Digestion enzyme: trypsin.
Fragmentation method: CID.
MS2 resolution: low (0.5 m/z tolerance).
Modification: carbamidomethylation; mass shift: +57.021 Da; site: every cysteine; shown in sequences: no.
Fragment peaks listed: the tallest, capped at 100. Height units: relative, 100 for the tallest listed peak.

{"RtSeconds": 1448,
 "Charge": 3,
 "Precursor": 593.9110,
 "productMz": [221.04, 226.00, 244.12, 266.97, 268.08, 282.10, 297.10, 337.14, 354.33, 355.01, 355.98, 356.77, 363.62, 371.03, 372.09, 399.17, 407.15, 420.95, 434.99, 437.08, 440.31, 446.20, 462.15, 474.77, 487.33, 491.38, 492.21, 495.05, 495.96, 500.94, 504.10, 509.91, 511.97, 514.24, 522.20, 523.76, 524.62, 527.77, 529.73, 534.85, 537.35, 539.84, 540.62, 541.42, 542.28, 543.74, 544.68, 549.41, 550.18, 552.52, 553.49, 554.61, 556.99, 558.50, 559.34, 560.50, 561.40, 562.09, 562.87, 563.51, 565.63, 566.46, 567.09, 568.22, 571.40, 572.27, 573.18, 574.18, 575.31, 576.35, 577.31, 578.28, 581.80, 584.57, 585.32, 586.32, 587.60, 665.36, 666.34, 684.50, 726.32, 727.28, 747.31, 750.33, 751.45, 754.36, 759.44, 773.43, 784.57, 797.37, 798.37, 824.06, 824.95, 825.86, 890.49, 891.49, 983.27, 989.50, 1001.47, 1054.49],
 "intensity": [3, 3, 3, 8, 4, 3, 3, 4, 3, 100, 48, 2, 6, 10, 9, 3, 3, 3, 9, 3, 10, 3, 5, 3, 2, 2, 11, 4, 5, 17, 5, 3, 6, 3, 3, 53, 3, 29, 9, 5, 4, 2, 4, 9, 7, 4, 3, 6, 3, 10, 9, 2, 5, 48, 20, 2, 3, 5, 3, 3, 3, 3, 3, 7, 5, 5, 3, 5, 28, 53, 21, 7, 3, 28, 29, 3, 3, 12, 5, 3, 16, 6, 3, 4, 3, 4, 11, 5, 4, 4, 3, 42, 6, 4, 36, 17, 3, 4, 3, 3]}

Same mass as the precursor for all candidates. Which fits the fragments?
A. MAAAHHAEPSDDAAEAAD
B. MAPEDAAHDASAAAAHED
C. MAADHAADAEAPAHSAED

C, which is MAADHAADAEAPAHSAED.

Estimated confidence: confident
Peaks accounted for:
371.03	b(4)-H2O
492.21	b(10)++
527.77	b(11)++
558.50	y(5)
559.34	y(5) iso1
576.35	b(12)++
726.32	y(7)
727.28	y(7) iso1
759.44	b(16)++
797.37	y(8)
824.06	b(17)++
1054.49	b(11)